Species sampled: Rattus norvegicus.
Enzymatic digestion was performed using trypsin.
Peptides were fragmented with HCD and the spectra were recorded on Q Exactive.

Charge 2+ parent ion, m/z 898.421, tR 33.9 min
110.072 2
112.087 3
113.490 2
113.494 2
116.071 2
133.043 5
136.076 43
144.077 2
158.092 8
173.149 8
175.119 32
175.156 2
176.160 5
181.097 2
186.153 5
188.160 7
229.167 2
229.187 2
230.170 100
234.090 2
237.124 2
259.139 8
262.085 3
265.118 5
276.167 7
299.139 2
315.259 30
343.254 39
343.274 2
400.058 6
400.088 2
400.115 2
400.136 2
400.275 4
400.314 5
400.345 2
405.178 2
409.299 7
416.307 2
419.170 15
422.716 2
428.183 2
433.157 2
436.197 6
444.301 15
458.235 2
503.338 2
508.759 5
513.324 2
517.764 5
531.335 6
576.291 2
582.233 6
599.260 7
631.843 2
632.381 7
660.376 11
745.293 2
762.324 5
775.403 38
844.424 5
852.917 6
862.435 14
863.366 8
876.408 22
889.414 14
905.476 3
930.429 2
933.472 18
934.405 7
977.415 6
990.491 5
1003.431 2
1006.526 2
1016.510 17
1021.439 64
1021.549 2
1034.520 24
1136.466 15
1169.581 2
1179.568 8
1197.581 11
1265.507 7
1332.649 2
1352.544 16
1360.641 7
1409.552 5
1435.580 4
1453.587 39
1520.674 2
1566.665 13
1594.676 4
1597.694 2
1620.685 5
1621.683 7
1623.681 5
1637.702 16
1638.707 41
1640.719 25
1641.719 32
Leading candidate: (+229.16)-LTSEDSATYYC(+57.02)TR (high)
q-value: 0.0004 | Protein match: Ig-like domain-containing protein (A0ABK0LGP7) | Protein's organism: Rattus norvegicus | Measured neutral mass: 1794.827 Da
Fragment ions: 112.087 -> immonium R-NH3, 133.043 -> immonium C(cam), 136.076 -> immonium Y, 158.092 -> y1-NH3, 175.119 -> y1, 230.170 -> intact tag, 234.090 -> int C(+57.02)T-CO, 237.124 -> int TY-CO, 259.139 -> y2-NH3, 262.085 -> int C(+57.02)T, 265.118 -> int TY, 276.167 -> y2, 315.259 -> a1, 343.254 -> b1, 416.307 -> a2, 419.170 -> y3-NH3, 428.183 -> int TYY, 433.157 -> int TSED, 436.197 -> y3, 444.301 -> b2, 503.338 -> a3, 513.324 -> b3-H2O, 531.335 -> b3, 582.233 -> y4-NH3, 599.260 -> y4, 632.381 -> a4, 660.376 -> b4, 745.293 -> y5-NH3, 762.324 -> y5, 775.403 -> b5, 844.424 -> b6-H2O, 862.435 -> b6, 863.366 -> y6, 889.414 -> parent-H2O++, 905.476 -> a7, 933.472 -> b7, 934.405 -> y7, 1003.431 -> y8-H2O, 1006.526 -> a8, 1016.510 -> b8-H2O, 1021.439 -> y8, 1034.520 -> b8, 1136.466 -> y9, 1169.581 -> a9, 1179.568 -> b9-H2O, 1197.581 -> b9, 1265.507 -> y10, 1332.649 -> a10, 1352.544 -> y11, 1360.641 -> b10, 1435.580 -> y12-H2O, 1453.587 -> y12, 1520.674 -> b11